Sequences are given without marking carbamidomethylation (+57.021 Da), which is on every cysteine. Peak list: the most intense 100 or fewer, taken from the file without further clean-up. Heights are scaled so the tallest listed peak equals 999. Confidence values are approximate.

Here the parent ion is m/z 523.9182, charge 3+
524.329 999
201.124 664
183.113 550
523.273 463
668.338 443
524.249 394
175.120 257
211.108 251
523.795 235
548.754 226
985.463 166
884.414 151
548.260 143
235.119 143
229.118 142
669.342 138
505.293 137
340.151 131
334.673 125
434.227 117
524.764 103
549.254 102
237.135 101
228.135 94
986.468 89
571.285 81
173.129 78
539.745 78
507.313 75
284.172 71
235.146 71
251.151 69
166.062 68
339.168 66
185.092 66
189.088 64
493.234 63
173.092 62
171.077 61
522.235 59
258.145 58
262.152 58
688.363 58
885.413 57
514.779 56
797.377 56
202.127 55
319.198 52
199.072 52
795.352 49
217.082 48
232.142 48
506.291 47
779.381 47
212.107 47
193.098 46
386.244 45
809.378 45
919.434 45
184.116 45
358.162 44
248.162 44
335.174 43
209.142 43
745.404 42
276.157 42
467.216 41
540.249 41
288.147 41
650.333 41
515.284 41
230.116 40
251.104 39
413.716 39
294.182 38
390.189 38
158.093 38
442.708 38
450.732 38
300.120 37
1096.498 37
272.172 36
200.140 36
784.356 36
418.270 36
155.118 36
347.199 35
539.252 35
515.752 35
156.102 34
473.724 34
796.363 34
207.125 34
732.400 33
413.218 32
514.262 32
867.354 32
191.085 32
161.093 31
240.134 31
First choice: EVEVQTSEPHSAEK
Reliability: 0.99
Modifications: none
Elemental formula: C65H104N18O27
Calculated mass: 1568.7318 Da
Precursor error: +0.6 ppm
Intensity explained: 43%
Bond coverage: 10 of 13
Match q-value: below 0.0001
Observed mass: 1568.733 Da
Residues whose order the peaks leave open: E1-V2, V4-Q5, E13-K14
Fragment ions: 201.124 = a2, 668.338 = y6, 211.108 = b2-H2O, 548.754 = y10-NH3(2+), 985.463 = y9, 884.414 = y8, 548.260 = y10-H2O(2+), 235.119 = internal PH, 229.118 = b2, 669.342 = y6 M+1, 340.151 = b3-H2O, 334.673 = y6(2+), 434.227 = y4, 549.254 = y10-NH3(2+) M+1, 228.135 = internal VQ, 986.468 = y9 M+1, 571.285 = y5, 189.088 = internal TS, 493.234 = y9(2+), 171.077 = internal TS-H2O, 522.235 = internal PHSAE, 258.145 = y2-H2O, 885.413 = y8 M+1, 797.377 = y7, 202.127 = a2 M+1, 199.072 = internal SE-H2O, 217.082 = internal SE, 779.381 = y7-H2O, 358.162 = b3, 335.174 = y6(2+) M+1, 276.157 = y2, 650.333 = y6-H2O, 230.116 = internal QT, 390.189 = y7-H2O(2+), 442.708 = y8(2+), 1096.498 = y10-NH3, 200.140 = internal VQ-CO, 347.199 = y3, 207.125 = internal PH-CO, 161.093 = internal TS-CO

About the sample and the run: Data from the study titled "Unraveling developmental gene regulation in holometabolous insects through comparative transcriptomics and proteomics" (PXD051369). Species: Bombyx mori. Conditions of this sample: material: whole animal; time: pupa, day 3 post-pupation; stage: pupa. The protease here was trypsin. How were the spectra acquired? On Orbitrap Exploris 480, using HCD.